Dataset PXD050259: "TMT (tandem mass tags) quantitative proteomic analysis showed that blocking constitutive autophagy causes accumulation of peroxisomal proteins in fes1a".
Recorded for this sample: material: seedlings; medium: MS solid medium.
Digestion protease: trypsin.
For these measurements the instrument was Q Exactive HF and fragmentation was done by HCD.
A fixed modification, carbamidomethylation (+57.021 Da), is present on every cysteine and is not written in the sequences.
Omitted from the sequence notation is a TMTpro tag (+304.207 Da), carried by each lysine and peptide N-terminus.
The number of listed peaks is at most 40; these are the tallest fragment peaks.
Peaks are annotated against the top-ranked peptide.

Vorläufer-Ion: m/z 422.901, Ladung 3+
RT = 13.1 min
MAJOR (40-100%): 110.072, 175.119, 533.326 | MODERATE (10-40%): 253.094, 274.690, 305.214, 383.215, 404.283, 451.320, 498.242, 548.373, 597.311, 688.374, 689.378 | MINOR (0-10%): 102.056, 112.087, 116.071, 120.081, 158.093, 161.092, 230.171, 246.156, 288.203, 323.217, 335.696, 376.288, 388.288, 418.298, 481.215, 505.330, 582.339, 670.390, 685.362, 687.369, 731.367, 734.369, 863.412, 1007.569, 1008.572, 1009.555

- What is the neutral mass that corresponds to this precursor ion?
  1265.681 Da [(m/z − 1.00728) × 3].

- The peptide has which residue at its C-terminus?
  It is arginine (R).

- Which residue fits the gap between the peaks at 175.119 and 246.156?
  Gap: 71.037 | Match: alanine (A) | Residue mass: 71.037

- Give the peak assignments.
  102.06 Imm-E, 110.07 Imm-H, 112.09 Imm-R-NH3, 158.09 y1-NH3, 175.12 y1, 246.16 y2, 253.09 int DH, 305.21 whole tag, 335.70 b3++, 376.29 a1, 383.22 y3, 404.28 b1, 481.22 y4-NH3, 498.24 y4, 505.33 a2, 533.33 b2, 597.31 y5, 670.39 b3, 734.37 y6, 863.41 y7

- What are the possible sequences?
  VEHVDHAR
Estimated probability: 0.99

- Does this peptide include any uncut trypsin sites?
  No.

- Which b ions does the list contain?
  b1, b2 and b3.

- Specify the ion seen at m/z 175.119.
  m/z 175.119 is labelled y1, which refers to the last residue (R), charge 1+.